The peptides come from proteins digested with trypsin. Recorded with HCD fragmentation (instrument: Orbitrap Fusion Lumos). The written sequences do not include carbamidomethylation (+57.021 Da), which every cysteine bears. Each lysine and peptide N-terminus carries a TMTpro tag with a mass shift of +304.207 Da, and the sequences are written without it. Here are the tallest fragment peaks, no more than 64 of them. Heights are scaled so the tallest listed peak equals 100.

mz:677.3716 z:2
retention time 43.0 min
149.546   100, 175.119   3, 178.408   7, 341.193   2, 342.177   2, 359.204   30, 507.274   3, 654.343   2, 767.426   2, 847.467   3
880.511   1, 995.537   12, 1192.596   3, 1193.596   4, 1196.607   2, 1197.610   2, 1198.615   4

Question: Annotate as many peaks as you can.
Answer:
y1 +R: 175.119
y3 +PS: 359.204
y7: 847.467
b2 +SD: 507.274
b3 +F: 654.343
b4 +L: 767.426
b5 +L: 880.511
b6 +D: 995.537
y3-18: 341.193
y3-17: 342.177

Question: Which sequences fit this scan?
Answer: SDFLLDPSR (99%)